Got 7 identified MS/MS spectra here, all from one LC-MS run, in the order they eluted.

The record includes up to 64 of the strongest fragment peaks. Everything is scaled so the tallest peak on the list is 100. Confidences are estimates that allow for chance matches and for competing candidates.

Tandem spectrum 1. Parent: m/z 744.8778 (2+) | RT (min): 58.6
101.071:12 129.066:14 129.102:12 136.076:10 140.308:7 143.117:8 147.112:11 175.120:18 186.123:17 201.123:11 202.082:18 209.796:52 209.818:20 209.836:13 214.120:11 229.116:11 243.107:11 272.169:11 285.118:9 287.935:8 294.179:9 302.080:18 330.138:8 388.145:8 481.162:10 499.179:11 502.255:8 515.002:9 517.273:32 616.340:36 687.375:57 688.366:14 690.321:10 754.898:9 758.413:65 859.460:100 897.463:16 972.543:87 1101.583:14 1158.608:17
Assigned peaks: 175.120 -> y1, 517.273 -> y4, 616.340 -> y5, 687.375 -> y6, 758.413 -> y7, 859.460 -> y8, 972.543 -> y9, 1101.583 -> y10, 1158.608 -> y11, 129.066 -> b2, 243.107 -> b3, 330.138 -> b4, 499.179 -> b6-NH3, 101.071 -> a2, 186.123 -> internal VN-CO, 201.123 -> internal VE-CO, 202.082 -> internal NS, 214.120 -> internal VN, 229.116 -> internal VE, 388.145 -> internal NSGE
Proposed peptides:
* GANSGELTAAVNVER isolated at M+1	confident

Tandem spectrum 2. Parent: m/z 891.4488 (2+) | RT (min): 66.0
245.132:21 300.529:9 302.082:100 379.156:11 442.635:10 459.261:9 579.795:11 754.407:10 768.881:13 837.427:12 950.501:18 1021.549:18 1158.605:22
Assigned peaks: 837.427 -> y7, 950.501 -> y8, 1021.549 -> y9, 1158.605 -> y10, 579.795 -> y10++, 768.881 -> y13++, 245.132 -> b2
Proposed peptides:
* MIYSQHALSNINAYR isolated at M+1	fairly confident

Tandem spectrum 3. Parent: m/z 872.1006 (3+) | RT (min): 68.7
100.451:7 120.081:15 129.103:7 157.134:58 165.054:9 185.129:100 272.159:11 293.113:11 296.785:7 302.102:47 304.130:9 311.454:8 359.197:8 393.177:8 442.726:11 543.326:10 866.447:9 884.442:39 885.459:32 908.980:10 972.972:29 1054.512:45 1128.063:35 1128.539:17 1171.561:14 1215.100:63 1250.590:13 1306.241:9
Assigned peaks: 543.326 -> y5, 884.442 -> y8, 442.726 -> y8++, 972.972 -> y17++, 1054.512 -> y18++, 1128.063 -> y19++, 1171.561 -> y20++, 1215.100 -> y21++, 1250.590 -> y22++, 185.129 -> b2, 272.159 -> b3, 359.197 -> b4, 1128.539 -> b20++, 129.103 -> y1-H2O, 866.447 -> y8-H2O, 157.134 -> a2, 293.113 -> internal YE, 393.177 -> internal ASSF, 120.081 -> F immonium
Proposed peptides:
* IASSFYEDTLRPSYVPEDKGNPK isolated at M+1	fairly confident

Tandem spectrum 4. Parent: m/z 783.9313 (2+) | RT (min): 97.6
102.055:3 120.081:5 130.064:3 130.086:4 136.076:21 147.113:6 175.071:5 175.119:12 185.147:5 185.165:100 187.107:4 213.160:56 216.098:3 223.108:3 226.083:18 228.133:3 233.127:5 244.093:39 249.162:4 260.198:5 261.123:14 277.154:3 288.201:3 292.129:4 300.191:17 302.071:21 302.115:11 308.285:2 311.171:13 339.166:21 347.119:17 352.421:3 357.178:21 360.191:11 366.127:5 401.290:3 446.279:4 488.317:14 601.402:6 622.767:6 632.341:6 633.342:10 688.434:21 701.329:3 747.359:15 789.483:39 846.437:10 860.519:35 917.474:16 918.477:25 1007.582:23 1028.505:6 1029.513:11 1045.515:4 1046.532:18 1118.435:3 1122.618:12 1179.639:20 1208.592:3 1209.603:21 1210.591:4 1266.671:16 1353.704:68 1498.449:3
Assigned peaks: 175.119 -> y1, 288.201 -> y2, 401.290 -> y3, 488.317 -> y4, 601.402 -> y5, 688.434 -> y6, 789.483 -> y7, 860.519 -> y8, 1007.582 -> y9, 1122.618 -> y10, 1179.639 -> y11, 1266.671 -> y12, 1353.704 -> y13, 213.160 -> b2, 300.191 -> b3, 185.165 -> a2, 175.071 -> internal SS, 187.107 -> internal VS, 347.119 -> internal SSGD, 120.081 -> F immonium
Proposed peptides:
* IVSSGDFATSLSLIR isolated at M+1	confident

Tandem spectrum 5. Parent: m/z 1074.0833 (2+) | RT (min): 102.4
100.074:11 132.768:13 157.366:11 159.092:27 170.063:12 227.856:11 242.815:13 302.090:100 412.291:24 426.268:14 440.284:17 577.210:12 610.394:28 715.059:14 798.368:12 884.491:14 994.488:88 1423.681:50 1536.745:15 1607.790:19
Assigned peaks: 798.368 -> y8, 994.488 -> y10, 1423.681 -> y14, 1536.745 -> y15, 1607.790 -> y16, 440.284 -> b5, 610.394 -> b7, 412.291 -> a5
Proposed peptides:
* LGIGVVALSDNLPVAGASSYSR isolated at M+1	fairly confident

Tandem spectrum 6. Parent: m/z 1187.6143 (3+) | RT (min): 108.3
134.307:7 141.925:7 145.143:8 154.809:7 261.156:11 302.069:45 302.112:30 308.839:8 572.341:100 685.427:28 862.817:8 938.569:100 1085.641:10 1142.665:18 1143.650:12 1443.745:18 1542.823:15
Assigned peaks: 261.156 -> y2, 572.341 -> y5, 685.427 -> y6, 938.569 -> y9, 1085.641 -> y10, 1142.665 -> y11, 1443.745 -> y13, 1542.823 -> y14, 302.112 -> internal DW
Proposed peptides:
* AFSPAPVKYGVEQNTNTNVVDWGFPGVLPTINK isolated at M+1	fairly confident

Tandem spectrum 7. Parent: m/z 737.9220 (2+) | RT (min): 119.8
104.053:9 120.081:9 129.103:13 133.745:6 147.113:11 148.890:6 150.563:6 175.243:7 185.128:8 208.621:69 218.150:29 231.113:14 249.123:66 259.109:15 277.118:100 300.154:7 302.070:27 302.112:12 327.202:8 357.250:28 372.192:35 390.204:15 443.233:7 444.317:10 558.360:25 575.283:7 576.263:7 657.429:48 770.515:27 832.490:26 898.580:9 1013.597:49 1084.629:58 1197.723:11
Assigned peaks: 147.113 -> y1, 218.150 -> y2, 444.317 -> y4, 558.360 -> y5, 657.429 -> y6, 770.515 -> y7, 898.580 -> y8, 1013.597 -> y9, 1084.629 -> y10, 1197.723 -> y11, 277.118 -> b2, 390.204 -> b3, 576.263 -> b5, 129.103 -> y1-H2O, 259.109 -> b2-H2O, 372.192 -> b3-H2O, 443.233 -> b4-H2O, 249.123 -> a2, 185.128 -> internal IA, 300.154 -> internal IAD, 327.202 -> internal IVN, 120.081 -> F immonium
Proposed peptides:
* EFIADQIVNLIAK isolated at M+1	confident

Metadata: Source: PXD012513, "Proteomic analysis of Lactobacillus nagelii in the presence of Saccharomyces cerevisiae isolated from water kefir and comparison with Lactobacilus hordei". Sample conditions: organism: Liquorilactobacillus hordei; strain: TMW 1.1822; material: whole culture cells; treatment: none (single culture); time: 10 hour; medium: water kefir medium. Proteolysis was carried out with trypsin. Mass spectrometer: Q Exactive HF. Fragmentation method: HCD.